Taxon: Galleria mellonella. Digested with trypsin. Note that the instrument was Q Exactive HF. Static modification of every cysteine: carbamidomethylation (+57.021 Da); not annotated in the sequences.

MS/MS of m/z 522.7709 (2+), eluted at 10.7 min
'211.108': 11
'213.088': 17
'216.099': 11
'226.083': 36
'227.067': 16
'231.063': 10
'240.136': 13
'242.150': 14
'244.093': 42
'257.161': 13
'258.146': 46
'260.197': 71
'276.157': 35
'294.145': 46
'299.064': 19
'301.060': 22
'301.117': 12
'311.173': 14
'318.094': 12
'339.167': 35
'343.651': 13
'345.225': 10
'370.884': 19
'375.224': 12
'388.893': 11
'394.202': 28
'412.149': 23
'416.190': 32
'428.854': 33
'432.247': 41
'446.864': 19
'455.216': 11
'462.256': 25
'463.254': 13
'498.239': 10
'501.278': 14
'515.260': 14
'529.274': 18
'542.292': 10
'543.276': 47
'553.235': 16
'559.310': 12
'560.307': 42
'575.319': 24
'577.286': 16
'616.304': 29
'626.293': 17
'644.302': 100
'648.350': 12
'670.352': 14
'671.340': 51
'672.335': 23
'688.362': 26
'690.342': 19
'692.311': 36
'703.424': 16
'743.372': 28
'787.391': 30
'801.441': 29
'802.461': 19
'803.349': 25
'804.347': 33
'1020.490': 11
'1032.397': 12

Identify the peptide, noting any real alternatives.
ENLQQGDLK
Probability: 0.99

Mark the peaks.
216.099 → a2
226.083 → b2-18
227.067 → b2-17
244.093 → b2
260.197 → y2
301.117 → int QGD
339.167 → b3-18
375.224 → y3
432.247 → y4
542.292 → y5-18
543.276 → y5-17
560.307 → y5
670.352 → y6-18
671.340 → y6-17
688.362 → y6
801.441 → y7
Likely co-fragmented peptide: DGSRVEVQDDSVEK [z=3] - y2 276.157, b4 416.190, y4 462.256, b5 515.260, y5 577.286, b6 644.302, y6 692.311, b7 743.372